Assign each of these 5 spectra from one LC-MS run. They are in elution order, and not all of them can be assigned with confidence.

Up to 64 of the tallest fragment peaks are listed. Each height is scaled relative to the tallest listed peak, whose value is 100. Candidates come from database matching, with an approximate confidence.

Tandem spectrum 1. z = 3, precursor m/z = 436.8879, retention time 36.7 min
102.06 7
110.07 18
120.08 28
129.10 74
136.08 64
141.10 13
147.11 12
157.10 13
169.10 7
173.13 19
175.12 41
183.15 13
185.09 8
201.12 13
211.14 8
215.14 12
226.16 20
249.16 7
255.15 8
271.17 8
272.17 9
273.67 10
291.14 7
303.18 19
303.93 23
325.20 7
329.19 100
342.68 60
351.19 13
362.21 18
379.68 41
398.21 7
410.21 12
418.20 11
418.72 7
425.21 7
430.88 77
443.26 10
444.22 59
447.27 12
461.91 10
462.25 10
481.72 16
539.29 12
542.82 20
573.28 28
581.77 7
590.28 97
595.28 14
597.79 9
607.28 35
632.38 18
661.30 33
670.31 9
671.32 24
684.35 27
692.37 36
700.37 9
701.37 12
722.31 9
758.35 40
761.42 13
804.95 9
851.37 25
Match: no reliable match
Precursor neutral mass: 1307.642 Da

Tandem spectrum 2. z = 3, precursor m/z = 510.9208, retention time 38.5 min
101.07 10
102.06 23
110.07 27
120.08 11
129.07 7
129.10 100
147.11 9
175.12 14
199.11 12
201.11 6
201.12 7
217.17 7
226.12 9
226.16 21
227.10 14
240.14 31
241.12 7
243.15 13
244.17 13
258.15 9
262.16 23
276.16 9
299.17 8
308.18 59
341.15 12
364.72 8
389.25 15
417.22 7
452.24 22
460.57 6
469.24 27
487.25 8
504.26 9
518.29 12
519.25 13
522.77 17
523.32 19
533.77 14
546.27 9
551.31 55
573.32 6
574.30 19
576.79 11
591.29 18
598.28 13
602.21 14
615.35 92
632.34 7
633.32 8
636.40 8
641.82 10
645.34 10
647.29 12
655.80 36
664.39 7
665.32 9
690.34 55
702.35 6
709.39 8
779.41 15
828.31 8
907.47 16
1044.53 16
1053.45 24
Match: unassigned
Precursor neutral mass: 1529.741 Da
Seems to contain ions of: RHTGVIPTHHQFITNER (4+, m/z 511.52): 175.12 y1; 452.24 b4; 551.31 b5; 632.34 y5; 664.39 b6; 779.41 y6; 907.47 y7; 1044.53 y8

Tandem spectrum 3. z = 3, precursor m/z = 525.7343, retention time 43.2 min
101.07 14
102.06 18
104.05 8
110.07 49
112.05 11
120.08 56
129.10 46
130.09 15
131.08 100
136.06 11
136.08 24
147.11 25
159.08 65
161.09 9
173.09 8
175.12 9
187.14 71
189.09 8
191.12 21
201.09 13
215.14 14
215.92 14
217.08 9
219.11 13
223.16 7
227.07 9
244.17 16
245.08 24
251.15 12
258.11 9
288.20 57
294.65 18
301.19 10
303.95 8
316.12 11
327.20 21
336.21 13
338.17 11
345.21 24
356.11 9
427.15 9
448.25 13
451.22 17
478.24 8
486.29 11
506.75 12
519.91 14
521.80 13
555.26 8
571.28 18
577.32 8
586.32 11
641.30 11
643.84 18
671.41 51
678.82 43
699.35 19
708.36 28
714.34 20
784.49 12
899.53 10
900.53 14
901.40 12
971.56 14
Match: none found
Precursor neutral mass: 1574.181 Da

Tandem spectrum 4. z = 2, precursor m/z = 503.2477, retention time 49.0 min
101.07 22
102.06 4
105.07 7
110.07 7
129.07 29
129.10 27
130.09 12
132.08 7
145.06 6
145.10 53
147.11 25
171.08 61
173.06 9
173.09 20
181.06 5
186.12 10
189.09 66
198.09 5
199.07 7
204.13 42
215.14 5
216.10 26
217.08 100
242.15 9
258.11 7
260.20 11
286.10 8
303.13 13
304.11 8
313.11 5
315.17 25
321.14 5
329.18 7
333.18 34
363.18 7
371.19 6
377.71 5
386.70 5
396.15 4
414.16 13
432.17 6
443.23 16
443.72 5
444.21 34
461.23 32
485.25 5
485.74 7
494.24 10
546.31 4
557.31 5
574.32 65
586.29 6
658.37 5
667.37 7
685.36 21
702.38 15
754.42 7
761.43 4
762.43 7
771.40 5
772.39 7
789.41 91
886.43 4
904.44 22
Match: TDSFSHRR (confidence 0.30)
Precursor neutral mass: 1004.481 Da
Identified fragments: 110.07 imm H; 189.09 a2; 199.07 b2-H2O; 217.08 b2; 286.10 b3-H2O; 304.11 b3; 386.70 y6-NH3++; 443.72 y7-H2O++; 444.21 y7-NH3++; 494.24 precursor-H2O++; 685.36 y5-NH3; 702.38 y5; 771.40 y6-H2O; 772.39 y6-NH3; 789.41 y6; 886.43 y7-H2O; 904.44 y7

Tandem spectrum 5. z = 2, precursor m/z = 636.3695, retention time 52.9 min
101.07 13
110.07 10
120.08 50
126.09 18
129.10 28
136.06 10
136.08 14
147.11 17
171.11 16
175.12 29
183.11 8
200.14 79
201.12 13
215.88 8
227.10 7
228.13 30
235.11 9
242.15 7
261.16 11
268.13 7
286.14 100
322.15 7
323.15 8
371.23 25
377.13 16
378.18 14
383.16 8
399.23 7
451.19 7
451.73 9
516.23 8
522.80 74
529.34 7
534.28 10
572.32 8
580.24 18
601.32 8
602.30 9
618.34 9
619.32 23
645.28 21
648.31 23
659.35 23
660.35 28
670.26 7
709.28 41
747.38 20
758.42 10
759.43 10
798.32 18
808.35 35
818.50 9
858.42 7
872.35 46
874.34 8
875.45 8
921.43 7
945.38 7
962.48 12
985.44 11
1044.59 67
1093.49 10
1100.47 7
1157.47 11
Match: no confident match
Precursor neutral mass: 1270.724 Da
Seems to contain ions of: LGDLYEEEM[Oxidation]R (2+, m/z 635.78): 171.11 b2; 175.12 y1; 286.14 b3; 322.15 y2; 580.24 y4; 709.28 y5; 872.35 y6; 985.44 y7; 1157.47 y9

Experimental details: The sample originates from Mus musculus. Recorded for this sample: genotype: wild type; health: healthy. For digestion, trypsin was used. Fragmentation: HCD; instrument: Q Exactive HF-X.